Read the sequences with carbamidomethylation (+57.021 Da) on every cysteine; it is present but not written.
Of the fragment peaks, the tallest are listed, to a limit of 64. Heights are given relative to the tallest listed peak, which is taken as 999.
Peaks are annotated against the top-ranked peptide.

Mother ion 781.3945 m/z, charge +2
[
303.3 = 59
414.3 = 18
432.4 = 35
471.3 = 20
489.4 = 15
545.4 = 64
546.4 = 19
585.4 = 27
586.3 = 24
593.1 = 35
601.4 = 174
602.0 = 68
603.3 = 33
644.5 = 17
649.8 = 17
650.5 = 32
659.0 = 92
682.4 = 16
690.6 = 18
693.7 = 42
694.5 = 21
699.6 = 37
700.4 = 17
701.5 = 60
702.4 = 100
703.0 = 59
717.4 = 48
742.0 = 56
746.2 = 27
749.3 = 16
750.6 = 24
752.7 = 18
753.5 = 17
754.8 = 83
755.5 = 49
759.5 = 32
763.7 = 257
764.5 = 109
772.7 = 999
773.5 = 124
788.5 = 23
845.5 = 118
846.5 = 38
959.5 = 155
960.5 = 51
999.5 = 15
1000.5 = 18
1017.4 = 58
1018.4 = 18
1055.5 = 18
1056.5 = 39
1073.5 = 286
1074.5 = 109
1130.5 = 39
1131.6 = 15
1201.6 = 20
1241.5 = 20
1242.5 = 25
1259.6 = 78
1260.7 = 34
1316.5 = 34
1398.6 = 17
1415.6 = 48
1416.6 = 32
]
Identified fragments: 303.3: y3; 432.4: y4; 545.4: y5; 644.5: y6; 701.5: y7; 788.5: y8; 845.5: y9; 959.5: y10; 1073.5: y11; 1201.6: y12; 601.4: y12 2+; 702.4: y14 2+; 603.3: b6; 717.4: b7; 1017.4: b11; 1130.5: b12; 1259.6: b13; 1415.6: b15; 1056.5: y11-NH3; 471.3: b5-H2O; 585.4: b6-H2O; 999.5: b11-H2O; 1241.5: b13-H2O; 1242.5: b13-NH3; 659.0: y13 2+ or b14 2+; 772.7: prec-H2O 2+; 546.4: y5 iso1; 846.5: y9 iso1; 960.5: y10 iso1; 1018.4: b11 iso1; 1074.5: y11 iso1; 1131.6: b12 iso1; 1260.7: b13 iso1; 1416.6: b15 iso1
Ranked matches:
1. GTSDKNNGSGVLEGVK 0.99
Mods: none
Molecular formula: C63H108N20O26
Calculated mass: 1560.7744 Da
Share of listed intensity explained: 69%
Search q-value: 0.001
Neutral mass: 1560.774 Da
Residues the ladder does not order: G1-T2, S3-D4, G14-V15

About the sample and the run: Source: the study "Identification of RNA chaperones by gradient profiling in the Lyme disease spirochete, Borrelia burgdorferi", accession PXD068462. Source organism: Borreliella burgdorferi. Recorded for this sample: run type: fraction series; strain: B31-5A4; material: cell lysate; medium: BSK-II medium; extract: glycerol gradient 10-40% fraction; fraction: fraction 1. Proteins were digested with trypsin. Fragmentation by CID; spectra measured on LTQ Orbitrap Velos. Fragment m/z values are accurate only to about 0.5.